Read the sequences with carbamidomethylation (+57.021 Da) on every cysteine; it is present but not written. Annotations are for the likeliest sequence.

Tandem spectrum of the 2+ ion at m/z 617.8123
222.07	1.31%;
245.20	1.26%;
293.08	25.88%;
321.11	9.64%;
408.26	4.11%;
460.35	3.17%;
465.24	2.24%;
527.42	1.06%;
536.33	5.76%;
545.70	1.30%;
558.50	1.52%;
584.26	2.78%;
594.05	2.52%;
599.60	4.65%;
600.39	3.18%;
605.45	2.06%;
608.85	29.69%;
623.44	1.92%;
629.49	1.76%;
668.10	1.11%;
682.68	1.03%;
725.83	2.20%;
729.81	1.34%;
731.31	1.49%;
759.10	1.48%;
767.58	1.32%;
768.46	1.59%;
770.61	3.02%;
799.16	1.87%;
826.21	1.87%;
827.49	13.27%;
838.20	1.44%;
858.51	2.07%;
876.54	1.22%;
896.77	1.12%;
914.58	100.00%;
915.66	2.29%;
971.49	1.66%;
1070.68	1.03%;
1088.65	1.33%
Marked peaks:
mz,ion
293.08,a2
321.11,b2
408.26,b3
460.35,y4
465.24,b4
584.26,a5
605.45,y5-H2O
608.85,p-H2O 2+
770.61,y6
827.49,y7
858.51,b7-H2O
914.58,y8
915.66,y8 13C
Matches:
  [+26.0157]-YMSGFYTIVK [50%]
Precursor neutral mass: 1233.610 Da

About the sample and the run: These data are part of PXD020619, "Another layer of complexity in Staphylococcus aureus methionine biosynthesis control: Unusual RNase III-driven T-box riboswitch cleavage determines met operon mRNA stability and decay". Organism(s): Staphylococcus aureus subsp. aureus str. Newman. Sample details: strain: Newman; material: cells; medium: chemically defined medium without methionine; treatment: methionine addition after methionine deprivation; dose: 10 mM methionine. Protein cleavage by trypsin. Expect fragment mass errors of up to 0.5 m/z.